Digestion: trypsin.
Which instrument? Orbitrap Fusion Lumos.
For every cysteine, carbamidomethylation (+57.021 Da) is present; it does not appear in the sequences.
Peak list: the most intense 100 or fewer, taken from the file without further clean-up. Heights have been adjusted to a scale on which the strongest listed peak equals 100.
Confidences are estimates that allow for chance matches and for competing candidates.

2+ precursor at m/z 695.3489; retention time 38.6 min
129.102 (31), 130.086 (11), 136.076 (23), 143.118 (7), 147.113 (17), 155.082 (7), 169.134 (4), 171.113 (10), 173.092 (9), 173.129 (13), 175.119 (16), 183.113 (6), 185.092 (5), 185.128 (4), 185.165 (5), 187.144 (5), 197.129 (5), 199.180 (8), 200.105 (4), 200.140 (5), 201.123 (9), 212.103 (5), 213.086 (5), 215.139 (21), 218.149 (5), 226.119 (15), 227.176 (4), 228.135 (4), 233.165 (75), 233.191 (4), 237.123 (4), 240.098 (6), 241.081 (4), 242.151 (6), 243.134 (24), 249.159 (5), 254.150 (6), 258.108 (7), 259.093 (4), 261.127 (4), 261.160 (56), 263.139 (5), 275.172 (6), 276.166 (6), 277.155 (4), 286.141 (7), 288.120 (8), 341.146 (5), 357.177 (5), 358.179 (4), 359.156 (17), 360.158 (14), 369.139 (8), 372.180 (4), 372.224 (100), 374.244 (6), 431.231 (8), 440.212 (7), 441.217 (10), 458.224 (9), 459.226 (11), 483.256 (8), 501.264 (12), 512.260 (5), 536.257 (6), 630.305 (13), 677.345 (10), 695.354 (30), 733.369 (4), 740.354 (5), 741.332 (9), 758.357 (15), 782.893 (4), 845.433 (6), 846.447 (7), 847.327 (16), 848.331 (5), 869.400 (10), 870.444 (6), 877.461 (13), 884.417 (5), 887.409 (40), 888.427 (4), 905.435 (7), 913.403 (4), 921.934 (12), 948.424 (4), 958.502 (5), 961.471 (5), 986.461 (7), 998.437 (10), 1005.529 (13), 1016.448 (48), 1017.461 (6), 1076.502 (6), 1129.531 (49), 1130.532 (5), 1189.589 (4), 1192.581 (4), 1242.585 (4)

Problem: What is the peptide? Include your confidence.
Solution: FLLEEQEEPGAK (confidence 99%)

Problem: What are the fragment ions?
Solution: 372.224 [y4] | 233.165 [a2] | 261.160 [b2] | 1129.531 [y10] | 1016.448 [y9] | 887.409 [y8] | 129.102 [y1-H2O] | 243.134 [int LE] | 215.139 [int LE-CO] | 147.113 [y1] | 758.357 [y7] | 226.119 [int PGA] | 630.305 [y6] | 501.264 [y5] | 130.086 [y1-NH3] | 869.400 [y8-H2O] | 998.437 [y9-H2O] | 741.332 [y7-NH3] | 201.123 [y2-NH3] | 199.180 [int LL-CO] | 483.256 [y5-H2O] | 155.082 [int PG] | 258.108 [int EQ] | 240.098 [int EQ-H2O] | 374.244 [b3] | 275.172 [y3] | 200.140 [y2-H2O] | 1130.532 [y10 iso1] | 218.149 [y2] | 740.354 [y7-H2O] | 259.093 [int EE] | 241.081 [int EE-H2O] | 227.176 [int LL]

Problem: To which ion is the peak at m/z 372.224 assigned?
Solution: Peak m/z 372.224 -> y4: the last 4 residues (PGAK), charge 1+.